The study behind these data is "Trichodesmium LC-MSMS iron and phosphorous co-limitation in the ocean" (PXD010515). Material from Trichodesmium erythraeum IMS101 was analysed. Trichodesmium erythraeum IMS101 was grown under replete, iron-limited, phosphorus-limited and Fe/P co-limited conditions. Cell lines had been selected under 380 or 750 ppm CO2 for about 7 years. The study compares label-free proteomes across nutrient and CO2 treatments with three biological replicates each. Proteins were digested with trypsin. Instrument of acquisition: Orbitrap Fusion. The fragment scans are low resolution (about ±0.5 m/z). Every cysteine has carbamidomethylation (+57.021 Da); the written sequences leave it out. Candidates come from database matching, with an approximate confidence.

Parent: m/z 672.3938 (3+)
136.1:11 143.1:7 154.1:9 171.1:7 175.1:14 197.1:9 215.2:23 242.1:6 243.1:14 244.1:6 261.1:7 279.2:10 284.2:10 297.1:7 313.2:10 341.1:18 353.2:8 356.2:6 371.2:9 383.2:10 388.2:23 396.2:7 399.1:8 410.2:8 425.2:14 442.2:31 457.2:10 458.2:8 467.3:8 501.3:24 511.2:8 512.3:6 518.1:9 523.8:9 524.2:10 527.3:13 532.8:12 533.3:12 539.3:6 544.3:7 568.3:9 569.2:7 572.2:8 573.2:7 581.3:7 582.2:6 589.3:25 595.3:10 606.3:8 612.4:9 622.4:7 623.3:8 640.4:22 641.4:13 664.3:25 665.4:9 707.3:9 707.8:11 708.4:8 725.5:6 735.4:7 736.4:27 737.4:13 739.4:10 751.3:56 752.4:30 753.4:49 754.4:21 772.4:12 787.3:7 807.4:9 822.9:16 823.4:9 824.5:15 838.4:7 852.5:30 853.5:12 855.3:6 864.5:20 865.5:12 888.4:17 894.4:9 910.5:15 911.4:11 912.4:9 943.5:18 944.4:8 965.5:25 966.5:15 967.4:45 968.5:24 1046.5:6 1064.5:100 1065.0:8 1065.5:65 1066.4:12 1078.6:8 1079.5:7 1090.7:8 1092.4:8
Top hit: LKEVGIIVVPGSSFFPGLR (99%)
Modified residues: none; Elemental formula: C96H155N23O24; Precursor error: -1.0 ppm; Matched intensity: 42%; Source protein: Aminotransferase (Tery_3688, Q10YC5); Residues: 367-385; Precursor neutral mass: 2014.160 Da
Peak annotations:
175.1	y1
242.1	b2
353.2	b3-H2O
371.2	b3
425.2	y4-NH3
442.2	y4
467.3	b9-H2O++
527.3	b5
533.3	y10++
544.3	b11-H2O++
572.2	y5-NH3
589.3	y5
612.4	a6
622.4	b6-H2O
640.4	b6 or b13++
725.5	a7
735.4	b7-H2O
736.4	y6
737.4	y6 isotope
753.4	b7
754.4	b7 isotope
787.3	b15++
822.9	y16++
824.5	a8
852.5	b8
853.5	b8 isotope
864.5	b17++
910.5	y8
967.4	y9
968.5	y9 isotope
1046.5	y10-H2O
1064.5	y10